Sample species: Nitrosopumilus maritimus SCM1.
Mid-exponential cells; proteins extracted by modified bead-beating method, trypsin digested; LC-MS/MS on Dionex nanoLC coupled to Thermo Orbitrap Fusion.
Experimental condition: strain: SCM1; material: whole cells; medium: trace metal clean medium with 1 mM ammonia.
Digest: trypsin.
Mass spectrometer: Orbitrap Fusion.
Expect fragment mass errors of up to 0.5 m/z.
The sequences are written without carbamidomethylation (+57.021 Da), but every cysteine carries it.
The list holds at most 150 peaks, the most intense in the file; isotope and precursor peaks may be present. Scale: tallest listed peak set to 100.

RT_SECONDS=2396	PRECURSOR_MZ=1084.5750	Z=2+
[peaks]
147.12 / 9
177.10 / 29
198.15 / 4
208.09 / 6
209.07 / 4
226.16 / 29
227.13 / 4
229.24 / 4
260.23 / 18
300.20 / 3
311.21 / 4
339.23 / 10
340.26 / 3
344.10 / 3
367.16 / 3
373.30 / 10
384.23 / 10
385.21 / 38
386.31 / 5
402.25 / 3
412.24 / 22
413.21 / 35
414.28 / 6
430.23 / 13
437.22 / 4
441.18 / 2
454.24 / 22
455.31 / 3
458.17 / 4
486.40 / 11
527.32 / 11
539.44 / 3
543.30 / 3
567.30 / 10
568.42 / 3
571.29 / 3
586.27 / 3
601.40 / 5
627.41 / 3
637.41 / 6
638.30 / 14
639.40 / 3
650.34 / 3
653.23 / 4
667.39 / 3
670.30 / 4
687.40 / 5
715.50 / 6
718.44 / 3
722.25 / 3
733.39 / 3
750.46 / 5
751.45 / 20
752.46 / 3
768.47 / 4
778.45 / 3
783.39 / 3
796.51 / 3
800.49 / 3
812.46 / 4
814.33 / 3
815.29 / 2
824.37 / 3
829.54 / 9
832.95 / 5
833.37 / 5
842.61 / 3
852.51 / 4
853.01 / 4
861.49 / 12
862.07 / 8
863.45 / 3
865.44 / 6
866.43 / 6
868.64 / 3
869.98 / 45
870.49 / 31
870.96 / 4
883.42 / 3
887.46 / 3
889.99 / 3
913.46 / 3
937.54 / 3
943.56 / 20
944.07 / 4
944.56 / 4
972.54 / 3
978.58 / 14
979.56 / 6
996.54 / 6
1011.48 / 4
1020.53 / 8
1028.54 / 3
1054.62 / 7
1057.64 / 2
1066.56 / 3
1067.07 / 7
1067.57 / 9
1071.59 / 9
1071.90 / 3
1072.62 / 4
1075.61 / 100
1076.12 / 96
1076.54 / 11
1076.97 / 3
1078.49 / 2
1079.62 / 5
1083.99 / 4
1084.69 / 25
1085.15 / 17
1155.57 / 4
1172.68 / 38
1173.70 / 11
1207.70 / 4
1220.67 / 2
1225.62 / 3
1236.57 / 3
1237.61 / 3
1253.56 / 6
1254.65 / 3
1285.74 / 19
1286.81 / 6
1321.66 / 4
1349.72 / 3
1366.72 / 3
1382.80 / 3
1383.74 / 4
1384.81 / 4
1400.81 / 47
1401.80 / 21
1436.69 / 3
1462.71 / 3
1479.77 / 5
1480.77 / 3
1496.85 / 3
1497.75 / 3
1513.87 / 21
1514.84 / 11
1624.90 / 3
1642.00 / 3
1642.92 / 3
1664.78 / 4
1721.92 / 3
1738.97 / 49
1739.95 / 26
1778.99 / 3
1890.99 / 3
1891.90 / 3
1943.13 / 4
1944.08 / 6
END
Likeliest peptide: QPGFPQIDITQNNNDLIIK
Probability correct: 0.99
Mods: none; Molecular formula: C96H154N26O31; Calculated mass: 2167.1273 Da; Precursor mass error: +3.7 ppm; Explained intensity: 57%; Backbone bonds with an ion: 17 of 18; Protein: Aminopeptidase (Nmar_0957, A9A2E2); Organism: Nitrosopumilus maritimus; Order taken from the database: G3-F4
Matched peaks:
m/z 147.12: y1
m/z 260.23: y2
m/z 373.30: y3
m/z 486.40: y4
m/z 601.40: y5
m/z 715.50: y6
m/z 829.54: y7
m/z 943.56: y8
m/z 1071.59: y9
m/z 1172.68: y10
m/z 1285.74: y11
m/z 1400.81: y12
m/z 1513.87: y13
m/z 1642.00: y14
m/z 1738.97: y15
m/z 869.98: y15^2
m/z 1943.13: y17
m/z 1020.53: y18^2
m/z 226.16: b2
m/z 430.23: b4
m/z 527.32: b5
m/z 768.47: b7
m/z 883.42: b8
m/z 996.54: b9
m/z 1225.62: b11
m/z 1054.62: y9-NH3
m/z 1382.80: y12-H2O
m/z 1383.74: y12-NH3
m/z 1496.85: y13-NH3
m/z 1624.90: y14-NH3
m/z 1721.92: y15-NH3
m/z 208.09: b2-H2O
m/z 412.24: b4-H2O
m/z 413.21: b4-NH3
m/z 637.41: b6-H2O
m/z 638.30: b6-NH3
m/z 750.46: b7-H2O
m/z 751.45: b7-NH3
m/z 865.44: b8-H2O
m/z 866.43: b8-NH3
m/z 978.58: b9-H2O
m/z 1079.62: b10-H2O
m/z 1207.70: b11-H2O
m/z 1321.66: b12-H2O
m/z 1436.69: b13-NH3
m/z 1664.78: b15-H2O
m/z 1890.99: b17-H2O
m/z 198.15: a2
m/z 402.25: a4
m/z 627.41: a6
m/z 1075.61: precursor-H2O^2
m/z 414.28: b4-NH3 M+1
m/z 639.40: b6-NH3 M+1
m/z 752.46: b7-NH3 M+1
m/z 1173.70: y10 M+1
m/z 1286.81: y11 M+1
m/z 1384.81: y12-NH3 M+1
m/z 1401.80: y12 M+1
m/z 1514.84: y13 M+1
m/z 1642.92: y14 M+1
m/z 1739.95: y15 M+1
m/z 1944.08: y17 M+1